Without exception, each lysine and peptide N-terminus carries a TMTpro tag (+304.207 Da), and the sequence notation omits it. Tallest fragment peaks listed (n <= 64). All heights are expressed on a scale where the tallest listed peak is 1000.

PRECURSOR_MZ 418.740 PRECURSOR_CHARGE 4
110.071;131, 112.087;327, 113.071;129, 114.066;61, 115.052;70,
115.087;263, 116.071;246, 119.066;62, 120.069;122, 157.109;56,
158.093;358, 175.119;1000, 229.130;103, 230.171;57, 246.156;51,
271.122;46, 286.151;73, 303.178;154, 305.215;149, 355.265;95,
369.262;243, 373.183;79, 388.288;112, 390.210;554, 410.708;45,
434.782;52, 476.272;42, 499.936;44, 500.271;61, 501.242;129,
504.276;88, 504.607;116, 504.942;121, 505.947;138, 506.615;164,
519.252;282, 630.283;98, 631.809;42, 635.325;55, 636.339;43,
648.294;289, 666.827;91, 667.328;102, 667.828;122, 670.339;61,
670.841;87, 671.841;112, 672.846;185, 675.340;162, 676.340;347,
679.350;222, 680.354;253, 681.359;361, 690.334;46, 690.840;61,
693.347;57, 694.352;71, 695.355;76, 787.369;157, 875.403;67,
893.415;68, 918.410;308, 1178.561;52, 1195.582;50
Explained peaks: 175.12 y_1; 246.16 y_2; 303.18 y_3; 390.21 y_4; 519.25 y_5; 648.29 y_6; 369.26 b_1²⁺; 434.78 b_2²⁺; 476.27 b_7³⁺; 157.11 y_1-H2O; 158.09 y_1-NH3; 229.13 y_2-NH3; 286.15 y_3-NH3; 373.18 y_4-NH3; 501.24 y_5-H2O; 630.28 y_6-H2O; 787.37 y_7-NH3; 918.41 y_8-NH3; 112.09 imm. R-NH3; 305.22 cleaved tag
Putative IDs: {"KMREESGAR": "99%"}
Modified residues: only the fixed ones
Molecular formula: C57[13C]14H124N18[15N]4O21S
Calculated monoisotopic mass: 1670.9383 Da
Cleavages seen: 8 of 8
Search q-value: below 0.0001
Precursor neutral mass: 1670.931 Da
Residues the ladder does not order: none

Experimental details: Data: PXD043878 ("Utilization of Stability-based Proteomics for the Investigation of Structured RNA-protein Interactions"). Sample organism: Homo sapiens. Conditions of this sample: strain: LNCaP; material: nuclear lysate. Digestion: trypsin. MS/MS on Orbitrap Exploris 480, fragmentation by HCD.